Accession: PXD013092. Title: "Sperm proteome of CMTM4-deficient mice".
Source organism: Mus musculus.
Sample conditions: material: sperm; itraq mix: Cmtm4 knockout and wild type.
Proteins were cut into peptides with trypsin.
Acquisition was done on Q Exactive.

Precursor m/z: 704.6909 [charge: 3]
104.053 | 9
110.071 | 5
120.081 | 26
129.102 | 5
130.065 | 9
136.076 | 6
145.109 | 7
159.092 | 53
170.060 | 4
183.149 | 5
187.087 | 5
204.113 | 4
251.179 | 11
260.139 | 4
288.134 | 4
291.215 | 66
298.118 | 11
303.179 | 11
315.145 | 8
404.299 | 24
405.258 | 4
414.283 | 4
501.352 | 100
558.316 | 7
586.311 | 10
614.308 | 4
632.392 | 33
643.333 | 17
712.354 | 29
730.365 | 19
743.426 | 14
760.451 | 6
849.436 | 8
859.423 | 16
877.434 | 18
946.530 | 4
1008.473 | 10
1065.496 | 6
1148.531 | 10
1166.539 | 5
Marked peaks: 291.215 [y(1)]; 404.299 [y(2)]; 501.352 [y(3)]; 251.179 [y(3)++]; 632.392 [y(4)]; 760.451 [y(5)]; 946.530 [y(6)]; 303.179 [b(2)]; 586.311 [b(4)]; 643.333 [b(5)]; 730.365 [b(6)]; 877.434 [b(7)]; 1008.473 [b(8)]; 1065.496 [b(9)]; 1166.539 [b(10)]; 743.426 [y(5)-NH3]; 712.354 [b(6)-H2O]; 859.423 [b(7)-H2O]; 1148.531 [b(10)-H2O]; 558.316 [a(4)]; 849.436 [a(7)]; 260.139 [internal TW-CO]; 288.134 [internal TW]; 315.145 [internal WQ]; 104.053 [Imm-M]; 120.081 [Imm-F]; 159.092 [Imm-W]; 145.109 [whole tag]
Top candidate: [iTRAQ4plex]-ASPWGSFMGTWQMPLK[iTRAQ4plex]
Confidence in the match: very high, 99%
Close rivals: none found
Formula: C93[13C]6H146N22[15N]2O23S2
Intensity explained: 89%
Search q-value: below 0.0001
Source protein: Protein Flattop (Cfap126, Q6P8X9)
Species: Mus musculus
Order not fixed by the main ion series: A1-S2, P3-W4